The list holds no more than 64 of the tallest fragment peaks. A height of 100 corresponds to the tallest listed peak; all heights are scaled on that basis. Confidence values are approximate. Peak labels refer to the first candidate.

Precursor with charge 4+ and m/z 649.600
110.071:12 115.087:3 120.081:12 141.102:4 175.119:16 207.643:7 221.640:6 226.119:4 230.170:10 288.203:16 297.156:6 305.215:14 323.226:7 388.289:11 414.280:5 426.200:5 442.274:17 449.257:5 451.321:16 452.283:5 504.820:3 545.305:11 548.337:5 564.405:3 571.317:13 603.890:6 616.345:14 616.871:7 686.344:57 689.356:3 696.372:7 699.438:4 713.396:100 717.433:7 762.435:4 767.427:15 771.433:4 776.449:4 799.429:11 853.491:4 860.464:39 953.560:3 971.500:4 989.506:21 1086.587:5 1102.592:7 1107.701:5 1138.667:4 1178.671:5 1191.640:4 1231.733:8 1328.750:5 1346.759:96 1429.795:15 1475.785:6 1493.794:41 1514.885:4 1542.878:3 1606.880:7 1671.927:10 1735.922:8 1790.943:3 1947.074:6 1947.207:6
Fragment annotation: 175.12 y1, 288.20 y2, 545.31 y4, 616.35 y5, 713.40 y6, 860.46 y7, 989.51 y8, 1102.59 y9, 442.27 b1, 221.64 b1 2+, 571.32 b2, 686.34 b3, 799.43 b4, 1231.73 b5, 1346.76 b6, 1493.79 b7, 1606.88 b8, 1735.92 b9, 696.37 y6-NH3, 971.50 y8-H2O, 1328.75 b6-H2O, 1429.80 b7-CH4SO, 1475.79 b7-H2O, 1542.88 b8-CH4SO, 1671.93 b9-CH4SO, 414.28 a1, 771.43 a4, 297.16 int. PAQ, 426.20 int. PAQE, 548.34 int. K[TMTpro]D, 776.45 int. DLK[TMTpro]D, 110.07 immonium H, 120.08 immonium F, 305.22 cleaved tag
ID: [TMTpro]-HEDLK[TMTpro]DM[Oxidation]LEFPAQELR
Certainty: very strong, 99%
PTMs: a TMTpro tag on the N-terminus, a TMTpro tag on K5 and oxidation on M7 | Monoisotopic mass: 2594.3660 Da | Intensity explained: 78% | From protein: Transcription elongation factor SPT5 (Supt5h, O55201) | Location: 452-467 | Taxon: Mus musculus | Observed mass: 2594.371 Da | Order not fixed by the main ion series: Q13-E14

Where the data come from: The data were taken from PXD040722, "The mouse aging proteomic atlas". This one is from Mus musculus. Digestion protease: trypsin. Spectra were acquired on Orbitrap Fusion Lumos.